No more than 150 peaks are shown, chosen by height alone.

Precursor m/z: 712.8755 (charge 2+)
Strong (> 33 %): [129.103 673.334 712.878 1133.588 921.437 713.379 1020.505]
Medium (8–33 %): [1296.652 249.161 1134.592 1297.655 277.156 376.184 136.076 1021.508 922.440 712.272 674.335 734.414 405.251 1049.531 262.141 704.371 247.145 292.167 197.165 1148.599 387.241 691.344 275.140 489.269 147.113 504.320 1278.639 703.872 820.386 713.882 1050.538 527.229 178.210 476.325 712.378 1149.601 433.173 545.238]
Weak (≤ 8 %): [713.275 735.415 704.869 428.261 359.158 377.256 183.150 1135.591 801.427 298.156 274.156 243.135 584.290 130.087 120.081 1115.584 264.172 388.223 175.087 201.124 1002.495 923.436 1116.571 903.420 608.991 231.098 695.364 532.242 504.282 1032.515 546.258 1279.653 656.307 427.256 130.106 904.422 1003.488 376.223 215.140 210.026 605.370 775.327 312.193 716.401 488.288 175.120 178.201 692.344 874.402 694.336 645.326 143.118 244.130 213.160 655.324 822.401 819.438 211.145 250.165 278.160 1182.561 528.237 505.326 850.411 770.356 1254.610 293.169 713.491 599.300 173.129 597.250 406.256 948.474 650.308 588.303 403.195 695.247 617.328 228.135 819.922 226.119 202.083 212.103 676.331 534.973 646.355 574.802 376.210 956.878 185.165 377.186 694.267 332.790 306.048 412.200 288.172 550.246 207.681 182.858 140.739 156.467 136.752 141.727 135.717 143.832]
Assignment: KYLVTEW(ox)LNDK, probability 90%
Calculated mass: 1423.7347 Da; Mass error: +1.2 ppm; Explained intensity: 74%; Cleavages seen: 10 of 10; From protein: Histone-lysine N-methyltransferase SETD5 (SETD5, Q9C0A6); Residues: 701-711; Stretches of unproven order: none
Explained peaks:
y1-H2O	129.103
y1-NH3	130.087
y1-H2O isotope	130.106
immonium Y	136.076
y1	147.113
internal VT-CO	173.129
internal LV-CO	185.165
internal VT	201.124
internal LV	213.160
internal LN	228.135
internal TE	231.098
y2-H2O	244.130
internal YL-CO	249.161
internal YL-CO isotope	250.165
y2	262.141
a2	264.172
b2-H2O	274.156
b2-NH3	275.140
internal YL	277.156
internal YL isotope	278.160
b2	292.167
b2 isotope	293.169
y3-NH3	359.158
y3	376.184
internal YLV	376.223
y3 isotope	377.186
a3	377.256
b3-H2O	387.241
b3-NH3	388.223
b3	405.251
b3 isotope	406.256
internal TEW(ox)	433.173
a4	476.325
y4	489.269
b4	504.320
b4 isotope	505.326
internal VTEW(ox)	532.242
internal W(ox)LND	545.238
internal TEW(ox)L	546.258
b5	605.370
y5-H2O	673.334
y5-H2O isotope	674.335
y5	691.344
y5 isotope	692.344
prec-H2O++	703.872
prec-NH3++	704.371
prec-NH3++ isotope	704.869
prec++	712.878
prec++ isotope	713.379
prec++ 2nd isotope	713.882
b6-H2O	716.401
b6	734.414
b6 isotope	735.415
y6	820.386
y7-H2O	903.420
y7-H2O isotope	904.422
y7	921.437
y7 isotope	922.440
y7 2nd isotope	923.436
y8-H2O	1002.495
y8	1020.505
y8 isotope	1021.508
y9-H2O	1115.584
y9-NH3	1116.571
y9	1133.588
y9 isotope	1134.592
y9 2nd isotope	1135.591
b10	1278.639
b10 isotope	1279.653
y10	1296.652
y10 isotope	1297.655

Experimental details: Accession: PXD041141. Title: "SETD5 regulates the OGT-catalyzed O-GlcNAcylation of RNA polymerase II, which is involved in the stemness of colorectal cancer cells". The sample was sourced from Homo sapiens. Anti-FLAG immunoprecipitation of SETD5, SDS-PAGE band excision, in-gel tryptic digestion; nanoLC C18 on an Orbitrap Fusion Lumos with HCD and oxonium-ion-triggered EThcD, data-dependent acquisition. Sample details: material: cells; genotype: overexpression of Flag-tagged SETD5 and OGT; treatment: Thiamet-G (OGA inhibitor); extract: anti-FLAG immunoprecipitation, SETD5 gel band in-gel tryptic digest. Digestion was done with trypsin. Spectra from Orbitrap Fusion Lumos, fragmentation method HCD.